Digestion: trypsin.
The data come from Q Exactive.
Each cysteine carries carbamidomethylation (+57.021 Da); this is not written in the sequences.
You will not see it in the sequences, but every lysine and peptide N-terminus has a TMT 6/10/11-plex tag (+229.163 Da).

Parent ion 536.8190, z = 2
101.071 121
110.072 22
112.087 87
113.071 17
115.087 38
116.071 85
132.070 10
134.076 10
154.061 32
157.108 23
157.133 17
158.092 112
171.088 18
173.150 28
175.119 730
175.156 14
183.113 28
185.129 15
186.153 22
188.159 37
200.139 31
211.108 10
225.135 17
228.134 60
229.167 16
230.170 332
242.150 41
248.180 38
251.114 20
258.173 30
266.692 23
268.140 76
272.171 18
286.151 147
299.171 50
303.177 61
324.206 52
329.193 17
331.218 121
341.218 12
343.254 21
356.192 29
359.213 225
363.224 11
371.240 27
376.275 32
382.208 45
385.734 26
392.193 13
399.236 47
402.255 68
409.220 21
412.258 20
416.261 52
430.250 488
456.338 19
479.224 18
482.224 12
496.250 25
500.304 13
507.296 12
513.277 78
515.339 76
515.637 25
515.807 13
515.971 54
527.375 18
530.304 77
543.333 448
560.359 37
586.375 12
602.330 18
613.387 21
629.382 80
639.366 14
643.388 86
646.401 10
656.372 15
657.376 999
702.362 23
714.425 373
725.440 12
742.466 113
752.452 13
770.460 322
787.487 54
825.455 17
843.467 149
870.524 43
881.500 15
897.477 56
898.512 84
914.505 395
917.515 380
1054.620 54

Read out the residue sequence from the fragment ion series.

Charge 2+ and m/z 536.8190 put the neutral mass of the precursor at 1071.623 Da.

y series from the C-terminal end, starting value H2O + H+ (19.018):
y1 175.119: +156.101 = R
y2 303.177: +128.058 = Q
y3 416.261: +113.084 = L/I
y4 530.304: +114.043 = N
y5 643.388: +113.084 = L/I
y6 714.425: +71.037 = A
Delta (MH+ - last y): 358.21 = E with the terminal +229.16

The b series is read from the N-terminus and starts from a proton (1.007):
b1 359.213: +358.206 = E with the terminal +229.16
b2 430.250: +71.037 = A
b3 543.333: +113.083 = L/I
b4 657.376: +114.043 = N
b5 770.460: +113.084 = L/I
b6 898.512: +128.052 = Q
Delta mass, final b ion to full peptide (MH+ minus water): 156.11 = R

Calculated mass 1071.624 Da; matched peptide EAINLQR. The steps do not tell L from I, so the letters chosen there are not shown by the ladders.

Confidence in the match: 99%
Assigned peaks: 175.119 -> y1 +R, 303.177 -> y2 +Q, 416.261 -> y3 +L, 530.304 -> y4 +N, 643.388 -> y5 +I, 714.425 -> y6 +A, 359.213 -> b1 +E, 430.250 -> b2 +A, 543.333 -> b3 +I, 657.376 -> b4 +N, 770.460 -> b5 +L, 898.512 -> b6 +Q, 157.108 -> y1-H2O, 158.092 -> y1-NH3, 286.151 -> y2-NH3, 399.236 -> y3-NH3, 513.277 -> y4-NH3, 639.366 -> b4-H2O, 752.452 -> b5-H2O, 881.500 -> b6-NH3, 331.218 -> a1, 402.255 -> a2, 515.339 -> a3, 629.382 -> a4, 742.466 -> a5, 870.524 -> a6, 157.133 -> int. AI-CO, 185.129 -> int. AI, 200.139 -> int. IN-CO, 228.134 -> int. IN, 242.150 -> int. LQ, 299.171 -> int. AIN, 341.218 -> int. INL, 356.192 -> int. NLQ, 412.258 -> int. AINL, 101.071 -> imm Q, 112.087 -> imm R-NH3, 230.170 -> cleaved tag